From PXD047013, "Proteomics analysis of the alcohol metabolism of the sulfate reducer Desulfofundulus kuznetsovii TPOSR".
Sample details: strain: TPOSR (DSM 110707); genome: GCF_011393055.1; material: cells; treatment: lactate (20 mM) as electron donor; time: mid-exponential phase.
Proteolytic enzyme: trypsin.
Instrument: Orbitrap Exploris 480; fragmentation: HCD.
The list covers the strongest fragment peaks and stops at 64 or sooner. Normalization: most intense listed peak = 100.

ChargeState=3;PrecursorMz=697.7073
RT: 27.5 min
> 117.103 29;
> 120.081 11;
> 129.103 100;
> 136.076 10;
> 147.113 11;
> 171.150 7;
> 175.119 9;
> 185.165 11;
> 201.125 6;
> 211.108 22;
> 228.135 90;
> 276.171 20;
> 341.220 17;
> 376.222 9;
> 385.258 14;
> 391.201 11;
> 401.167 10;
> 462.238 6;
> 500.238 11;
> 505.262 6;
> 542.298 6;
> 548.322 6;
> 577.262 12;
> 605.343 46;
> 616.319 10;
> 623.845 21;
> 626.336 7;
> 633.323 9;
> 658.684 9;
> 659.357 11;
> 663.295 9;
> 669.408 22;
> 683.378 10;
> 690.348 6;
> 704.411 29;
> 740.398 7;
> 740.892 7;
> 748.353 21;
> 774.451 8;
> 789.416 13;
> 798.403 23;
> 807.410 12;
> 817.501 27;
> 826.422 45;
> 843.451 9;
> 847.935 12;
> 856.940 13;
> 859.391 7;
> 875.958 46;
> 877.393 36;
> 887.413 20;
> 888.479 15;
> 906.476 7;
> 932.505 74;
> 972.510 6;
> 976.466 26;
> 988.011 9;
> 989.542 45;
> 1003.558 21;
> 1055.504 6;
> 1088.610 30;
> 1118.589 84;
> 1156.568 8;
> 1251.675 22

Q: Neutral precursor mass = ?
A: 2090.100 Da, i.e. (m/z − 1.00728) × 3.

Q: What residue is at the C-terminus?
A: Lysine (K).

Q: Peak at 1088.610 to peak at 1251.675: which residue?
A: Taking the difference yields 163.065, in agreement with tyrosine (Y), residue mass 163.063.

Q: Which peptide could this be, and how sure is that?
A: VQIVGDDLYVTNTERLQK
Estimated confidence: 0.90

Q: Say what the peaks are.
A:
129.10: y1-H2O
136.08: Y immonium
147.11: y1
211.11: b2-NH3
228.14: b2
341.22: b3
401.17: internal-GDDL
626.34: y10^2
740.40: y12^2
774.45: y6
826.42: y14^2
875.96: y15^2
932.51: y16^2
972.51: y8-NH3
988.01: y17-NH3^2
989.54: y8
1088.61: y9
1251.68: y10
Likely also present: GKAGDITEDPATKDLTVVVEDQETQK, charge 4, m/z 697.61; its peaks: y3 376.22, y4 505.26, b6 542.30, y5 633.32, y6 748.35, y7 877.39, b9 887.41, y8 976.47, b11 1055.50